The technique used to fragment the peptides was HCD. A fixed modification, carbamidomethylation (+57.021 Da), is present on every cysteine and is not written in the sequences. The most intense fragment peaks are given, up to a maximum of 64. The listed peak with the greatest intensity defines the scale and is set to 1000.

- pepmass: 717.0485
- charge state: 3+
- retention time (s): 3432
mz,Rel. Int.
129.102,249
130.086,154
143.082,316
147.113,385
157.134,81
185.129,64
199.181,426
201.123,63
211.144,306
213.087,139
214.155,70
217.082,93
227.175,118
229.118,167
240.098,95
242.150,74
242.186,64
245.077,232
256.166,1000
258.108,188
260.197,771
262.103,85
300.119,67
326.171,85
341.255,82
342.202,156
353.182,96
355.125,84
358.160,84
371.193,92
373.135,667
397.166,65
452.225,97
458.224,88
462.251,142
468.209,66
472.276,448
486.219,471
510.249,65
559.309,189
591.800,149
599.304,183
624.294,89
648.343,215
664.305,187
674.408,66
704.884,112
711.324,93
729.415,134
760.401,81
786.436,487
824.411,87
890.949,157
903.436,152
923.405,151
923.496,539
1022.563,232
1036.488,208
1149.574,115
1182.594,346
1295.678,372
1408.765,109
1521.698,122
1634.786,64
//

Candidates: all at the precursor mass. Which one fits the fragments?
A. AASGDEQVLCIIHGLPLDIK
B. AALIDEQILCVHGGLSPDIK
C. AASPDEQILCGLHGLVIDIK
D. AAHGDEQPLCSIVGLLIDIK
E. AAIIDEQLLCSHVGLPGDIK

Answer: B (AALIDEQILCVHGGLSPDIK).

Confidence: 0.99
Fragment matches:
ion	m/z
b3	256.166
y2	260.197
DEQ internal	373.135
y9	923.496
y8	786.436
IDEQ internal	486.219
y4	472.276
LI-CO internal	199.181
y1	147.113
y12	1295.678
y11	1182.594
b2	143.082
y1-H2O	129.102
y10	1022.563
DE internal	245.077
y12(2+)	648.343
y5	559.309
EQ internal	258.108
ID internal	229.118
y16(2+)	890.949
LID internal	342.202
y1-NH3	130.086
y11(2+)	591.800
y9(2+)	462.251
PD internal	213.087
y7	729.415
LI internal	227.175
y13(2+)	704.884
y13	1408.765
EQI-H2O internal	353.182
EQ-H2O internal	240.098
DE-CO internal	217.082
EQI internal	371.193
PDI internal	326.171
IDE internal	358.160
DEQ-H2O internal	355.125
AL-CO internal	157.134
y14-NH3(2+)	760.401
QI internal	242.150
QI-CO internal	214.155
SPD internal	300.119
CVH internal	397.166
LCVH internal	510.249
y2-H2O	242.186
AL internal	185.129
LS internal	201.123